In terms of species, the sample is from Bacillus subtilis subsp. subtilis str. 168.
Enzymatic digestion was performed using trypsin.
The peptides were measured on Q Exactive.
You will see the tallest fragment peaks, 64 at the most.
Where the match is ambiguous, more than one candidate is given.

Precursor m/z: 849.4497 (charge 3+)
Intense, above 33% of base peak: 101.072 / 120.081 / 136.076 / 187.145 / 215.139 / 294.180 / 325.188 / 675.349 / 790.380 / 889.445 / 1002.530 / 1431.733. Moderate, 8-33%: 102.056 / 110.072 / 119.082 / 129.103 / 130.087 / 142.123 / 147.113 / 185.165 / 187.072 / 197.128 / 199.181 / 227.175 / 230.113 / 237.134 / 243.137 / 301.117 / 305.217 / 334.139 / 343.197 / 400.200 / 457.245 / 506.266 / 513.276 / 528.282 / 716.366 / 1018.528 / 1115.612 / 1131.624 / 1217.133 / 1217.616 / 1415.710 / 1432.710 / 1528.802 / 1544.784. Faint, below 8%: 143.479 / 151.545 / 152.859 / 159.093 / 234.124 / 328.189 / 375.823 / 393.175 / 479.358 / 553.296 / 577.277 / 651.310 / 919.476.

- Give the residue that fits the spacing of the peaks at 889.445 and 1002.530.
  Subtraction gives 113.085, which matches the residue mass of leucine or isoleucine (L/I) (113.084).

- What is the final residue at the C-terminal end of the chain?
  It is lysine (K).

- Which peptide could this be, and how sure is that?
  #1 ITQYIYHVLNGEILVDFAYFK [99%]

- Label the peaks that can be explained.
  147.113 (y1+) | 294.180 (y2+) | 457.245 (y3+) | 528.282 (y4+) | 675.349 (y5+) | 790.380 (y6+) | 889.445 (y7+) | 1002.530 (y8+) | 1115.612 (y9+) | 1415.710 (y12+) | 1528.802 (y13+) | 1217.133 (y20++) | 215.139 (b2+) | 343.197 (b3+) | 506.266 (b4+) | 919.476 (b7+) | 1018.528 (b8+) | 1131.624 (b9+) | 1431.733 (b12+) | 716.366 (b12++) | 129.103 (y1-H2O+) | 130.087 (y1-NH3+) | 197.128 (b2-H2O+) | 325.188 (b3-H2O+) | 187.145 (a2+) | 187.072 (internal-GE) | 199.181 (internal-IL-CO) | 227.175 (internal-IL) | 230.113 (internal-TQ) | 237.134 (internal-HV) | 328.189 (internal-LVD) | 334.139 (internal-DFA) | 393.175 (internal-TQY) | 400.200 (internal-YHV) | 577.277 (internal-YIYH) | 101.072 (Imm-Q) | 102.056 (Imm-E) | 110.072 (Imm-H) | 120.081 (Imm-F) | 136.076 (Imm-Y)

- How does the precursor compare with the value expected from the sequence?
  That is an error of +0.6 ppm, since the calculated m/z is 849.4492.

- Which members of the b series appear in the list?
  b2, b3, b4, b7, b8, b9 and b12.

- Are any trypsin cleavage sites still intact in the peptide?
  No site was missed.

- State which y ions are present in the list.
  y1, y2, y3, y4, y5, y6, y7, y8, y9, y12, y13 and y20.